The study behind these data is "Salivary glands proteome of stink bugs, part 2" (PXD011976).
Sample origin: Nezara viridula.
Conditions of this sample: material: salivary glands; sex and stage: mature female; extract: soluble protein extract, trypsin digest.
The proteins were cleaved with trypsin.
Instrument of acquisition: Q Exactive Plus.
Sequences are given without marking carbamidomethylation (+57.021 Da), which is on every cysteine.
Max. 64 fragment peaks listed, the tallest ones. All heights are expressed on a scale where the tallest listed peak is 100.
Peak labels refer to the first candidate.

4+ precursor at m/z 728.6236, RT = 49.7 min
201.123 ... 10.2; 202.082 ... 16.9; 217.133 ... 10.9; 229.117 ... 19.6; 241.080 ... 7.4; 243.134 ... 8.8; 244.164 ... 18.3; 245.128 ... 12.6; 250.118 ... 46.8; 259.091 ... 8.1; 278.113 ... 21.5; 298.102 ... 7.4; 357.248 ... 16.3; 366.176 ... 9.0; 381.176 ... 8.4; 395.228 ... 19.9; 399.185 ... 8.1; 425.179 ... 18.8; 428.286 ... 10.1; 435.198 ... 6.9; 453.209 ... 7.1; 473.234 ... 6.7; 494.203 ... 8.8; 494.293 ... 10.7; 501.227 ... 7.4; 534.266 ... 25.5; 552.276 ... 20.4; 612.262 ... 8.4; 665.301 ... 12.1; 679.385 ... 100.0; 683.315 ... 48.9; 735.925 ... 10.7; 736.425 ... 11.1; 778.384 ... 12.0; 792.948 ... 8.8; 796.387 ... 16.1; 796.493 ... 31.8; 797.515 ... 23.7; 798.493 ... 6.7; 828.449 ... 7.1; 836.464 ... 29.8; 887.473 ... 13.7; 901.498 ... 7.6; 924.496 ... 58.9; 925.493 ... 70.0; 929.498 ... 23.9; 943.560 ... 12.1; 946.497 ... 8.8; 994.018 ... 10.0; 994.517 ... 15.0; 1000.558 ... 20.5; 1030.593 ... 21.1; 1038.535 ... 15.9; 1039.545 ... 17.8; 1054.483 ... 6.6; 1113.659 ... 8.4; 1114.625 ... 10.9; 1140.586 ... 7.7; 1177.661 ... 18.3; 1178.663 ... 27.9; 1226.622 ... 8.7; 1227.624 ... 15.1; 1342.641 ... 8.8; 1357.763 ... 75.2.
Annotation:
201.12: a2
202.08: int SN
217.13: int PF-28
229.12: b2
241.08: int EE-18
243.13: int LE
244.16: y2
245.13: int PF
259.09: int EE
366.18: b3
435.20: b4-18
453.21: b4
534.27: b5-18
552.28: b5
665.30: b6-18
679.39: y11^2
683.32: b6
735.93: y12^2
736.43: y12^2 13C
778.38: b7-18
792.95: y13^2
836.46: y14^2
887.47: y7
929.50: y16^2
994.02: y17^2
994.52: y17^2 13C
1000.56: y8
1054.48: b9
1357.76: y11
Rank 1: EVHSVMLEEGESNIPFILCNLQKPK
Reliability: 0.99
Modified residues: only the fixed ones; Formula: C128H207N33O40S2; Bond coverage: 14 of 24; Protein match: FK506-binding protein (NEZAVI_LOCUS6572, A0A9P0MEG7); Location: 41-65; Organism: Nezara viridula; Precursor neutral mass: 2910.465 Da; Order not shown by the fragments: E1-V2, L7-E8, G10-E11, P15-I17, C19-K23, P24-K25